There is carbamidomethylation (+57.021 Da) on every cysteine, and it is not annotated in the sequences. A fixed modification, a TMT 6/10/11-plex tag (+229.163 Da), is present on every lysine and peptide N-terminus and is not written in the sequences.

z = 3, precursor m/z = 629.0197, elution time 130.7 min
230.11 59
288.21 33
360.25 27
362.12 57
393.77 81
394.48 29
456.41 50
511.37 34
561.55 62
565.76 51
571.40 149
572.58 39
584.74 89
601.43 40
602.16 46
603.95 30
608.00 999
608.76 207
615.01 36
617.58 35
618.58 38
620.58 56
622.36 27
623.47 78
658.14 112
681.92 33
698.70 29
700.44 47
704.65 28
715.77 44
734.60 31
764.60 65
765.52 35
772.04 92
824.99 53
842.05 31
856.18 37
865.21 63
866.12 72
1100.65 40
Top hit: ILDISNVDLAM[Oxidation]GK, carrying a sodium ion in place of a proton (+21.982 Da) at an undetermined site - 25%; alternatively none of these - 75%
Fragment annotation: 764.60 -> y(5) | 601.43 -> y(9)(2+) | 658.14 -> y(10)(2+) +I | 772.04 -> y(12)(2+) +LD | 456.41 -> b(2) +IL | 571.40 -> b(3) +D | 561.55 -> b(8)(2+) | 572.58 -> b(3) M+1 | 765.52 -> y(5) M+1

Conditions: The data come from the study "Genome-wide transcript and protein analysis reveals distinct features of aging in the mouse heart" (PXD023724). The sample comes from Mus musculus. Conditions of this sample: strain: Diversity Outbred; material: heart; mixed in run: 10 mice of ages 6, 12 and 18 months, both sexes. The protein sample was treated with trypsin for digestion. Fragmentation: CID; instrument: Orbitrap Fusion. Fragment m/z values are accurate only to about 0.5.